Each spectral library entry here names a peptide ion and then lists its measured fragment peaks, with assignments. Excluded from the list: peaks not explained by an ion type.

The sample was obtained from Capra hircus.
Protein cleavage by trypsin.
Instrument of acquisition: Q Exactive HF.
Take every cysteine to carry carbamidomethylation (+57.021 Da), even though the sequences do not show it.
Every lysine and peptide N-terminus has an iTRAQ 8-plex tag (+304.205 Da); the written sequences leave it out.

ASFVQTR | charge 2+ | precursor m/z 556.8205
- 101.07 : 17 (immonium Q)
- 112.09 : 16 (immonium R-NH3)
- 158.09 : 47 (y1-NH3+)
- 175.12 : 100 (y1+)
- 259.14 : 15 (y2-NH3+)
- 276.17 : 12 (y2+)
- 334.18 : 6 (internal-SFV)
- 348.25 : 6 (a1+)
- 376.25 : 35 (b1+)
- 387.20 : 15 (y3-NH3+)
- 404.23 : 20 (y3+)
- 435.28 : 5 (a2+)
- 445.27 : 12 (b2-H2O+)
- 463.28 : 24 (b2+)
- 486.27 : 5 (y4-NH3+)
- 503.29 : 19 (y4+)
- 582.35 : 14 (a3+)
- 592.33 : 16 (b3-H2O+)
- 610.35 : 45 (b3+)
- 650.36 : 17 (y5+)
- 709.42 : 19 (b4+)
- 737.39 : 47 (y6+)
- 837.47 : 6 (b5+)
Confidence in the match: near certain, 99%

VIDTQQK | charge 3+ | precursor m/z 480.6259
- 101.07 : 33 (immonium Q)
- 281.68 : 1 (y2-NH3++)
- 305.21 : 25 (intact tag)
- 376.28 : 13 (a1+)
- 404.28 : 100 (b1+)
- 451.31 : 36 (y1+)
- 489.36 : 3 (a2+)
- 517.36 : 21 (b2+)
- 561.36 : 5 (y2-H2O+)
- 562.35 : 19 (y2-NH3+)
- 579.38 : 9 (y2+)
- 632.39 : 36 (b3+)
- 689.42 : 2 (y3-H2O+)
- 690.40 : 7 (y3-NH3+)
- 715.43 : 6 (b4-H2O+)
- 733.44 : 3 (b4+)
Confidence in the match: near certain, 99%

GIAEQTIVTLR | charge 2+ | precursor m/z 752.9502
- 101.07 : 4 (immonium Q)
- 112.09 : 4 (immonium R-NH3)
- 158.09 : 6 (y1-NH3+)
- 175.12 : 41 (y1+)
- 187.14 : 7 (internal-TI-CO)
- 201.09 : 3 (internal-AE)
- 201.12 : 3 (internal-VT)
- 212.10 : 4 (internal-QT-H2O)
- 215.14 : 8 (internal-TI)
- 230.11 : 3 (internal-QT)
- 258.11 : 3 (internal-EQ)
- 271.18 : 7 (y2-NH3+)
- 288.20 : 7 (y2+)
- 329.14 : 5 (internal-AEQ)
- 343.20 : 3 (internal-QTI)
- 362.23 : 53 (b1+)
- 372.22 : 4 (y3-NH3+)
- 389.25 : 8 (y3+)
- 430.20 : 4 (internal-AEQT)
- 447.32 : 15 (a2+)
- 475.31 : 24 (b2+)
- 488.32 : 7 (y4+)
- 546.35 : 15 (b3+)
- 601.40 : 6 (y5+)
- 675.40 : 11 (b4+)
- 702.45 : 7 (y6+)
- 803.45 : 12 (b5+)
- 813.49 : 4 (y7-NH3+)
- 830.51 : 18 (y7+)
- 886.49 : 12 (b6-H2O+)
- 904.50 : 14 (b6+)
- 941.55 : 3 (y8-H2O+)
- 959.55 : 12 (y8+)
- 999.57 : 3 (b7-H2O+)
- 1017.60 : 5 (b7+)
- 1030.59 : 32 (y9+)
- 1116.66 : 3 (b8+)
- 1143.67 : 11 (y10+)
- 1200.70 : 100 (b9-NH3+)
Confidence in the match: near certain, 99%

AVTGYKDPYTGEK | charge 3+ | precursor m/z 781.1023
- 136.08 : 18 (immonium Y)
- 305.21 : 35 (intact tag)
- 348.25 : 10 (a1+)
- 376.25 : 100 (b1+)
- 419.19 : 3 (internal-PYTG)
- 447.32 : 11 (a2+)
- 451.31 : 46 (y1+)
- 475.32 : 29 (b2+)
- 558.35 : 8 (b3-H2O+)
- 562.34 : 5 (y2-H2O+)
- 576.36 : 9 (b3+)
- 580.36 : 10 (y2+)
- 614.87 : 6 (b6++)
- 633.39 : 14 (b4+)
- 637.38 : 18 (y3+)
- 672.39 : 32 (b7++)
- 738.42 : 14 (y4+)
- 796.44 : 12 (b5+)
- 883.48 : 3 (y10++)
- 901.49 : 8 (y5+)
- 980.54 : 6 (y6-H2O+)
- 983.52 : 3 (y12++)
- 998.54 : 54 (y6+)
- 1113.56 : 7 (y7+)
- 1343.75 : 8 (b7+)
Confidence in the match: very likely, 90%